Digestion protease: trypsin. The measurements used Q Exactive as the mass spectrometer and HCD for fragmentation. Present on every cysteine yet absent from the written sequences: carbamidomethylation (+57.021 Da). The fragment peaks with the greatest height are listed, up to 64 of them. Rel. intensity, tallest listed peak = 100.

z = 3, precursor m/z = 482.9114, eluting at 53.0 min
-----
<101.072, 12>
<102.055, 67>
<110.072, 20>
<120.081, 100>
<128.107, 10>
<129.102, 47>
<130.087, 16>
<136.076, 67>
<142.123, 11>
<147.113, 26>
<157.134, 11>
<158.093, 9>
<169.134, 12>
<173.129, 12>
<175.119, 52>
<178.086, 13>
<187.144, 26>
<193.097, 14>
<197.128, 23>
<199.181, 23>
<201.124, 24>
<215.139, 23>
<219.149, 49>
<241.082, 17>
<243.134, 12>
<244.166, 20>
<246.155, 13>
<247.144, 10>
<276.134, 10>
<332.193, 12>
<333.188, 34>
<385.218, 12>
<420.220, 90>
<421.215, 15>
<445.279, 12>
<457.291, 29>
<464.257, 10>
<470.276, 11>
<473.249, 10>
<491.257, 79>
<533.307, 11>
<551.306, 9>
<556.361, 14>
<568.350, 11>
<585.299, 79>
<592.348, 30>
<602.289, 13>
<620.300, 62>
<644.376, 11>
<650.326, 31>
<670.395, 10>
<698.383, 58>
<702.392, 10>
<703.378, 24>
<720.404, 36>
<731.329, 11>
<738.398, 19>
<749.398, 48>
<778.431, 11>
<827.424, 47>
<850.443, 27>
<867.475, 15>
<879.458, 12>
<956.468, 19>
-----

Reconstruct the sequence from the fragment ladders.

Given a precursor m/z of 482.9114 and a charge of 3+, the neutral mass equals 1445.712 Da.

The y ions, taken from the C-terminus, build up from water plus a proton (19.018):
y1 175.119: +156.101 = R
y2 246.155: +71.036 = A
y3 333.188: +87.033 = S
y4 420.220: +87.032 = S
y5 491.257: +71.037 = A
y6 620.300: +129.043 = E
Beyond the last y ion, up to the whole peptide (MH+): 826.42 = an unassigned stretch

From the N-terminus, the b series, with one proton (1.007) as its origin:
b 385.218: +384.211 = an unassigned stretch
b 585.299: +200.081 = a mass that would fit A + E
b 698.383: +113.084 = L/I
b 827.424: +129.041 = E
b 956.468: +129.044 = E

The steps fix [gap 384.211][gap 200.081]LEEASSAR, where a mass stands for residues that they leave open. I and L are not distinguished.

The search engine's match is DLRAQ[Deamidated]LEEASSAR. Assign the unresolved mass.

384.211 Da is DLR, whose residues add up to 384.212.
200.081 Da is AQ[Deamidated], whose residues add up to 200.080.
The whole peptide comes to 1445.711 Da, against 1445.712 measured.

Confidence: almost certain, 98%
Ions assigned:
y1: 175.119
y2: 246.155
y3: 333.188
y4: 420.220
y5: 491.257
y6: 620.300
b3: 385.218
b5: 585.299
b6: 698.383
b7: 827.424
b8: 956.468
y1-NH3: 158.093
y5-H2O: 473.249
y6-H2O: 602.289
y7-H2O: 731.329
a2: 201.124
int(LRAQ[Deamidated]): 470.276
imm. E: 102.055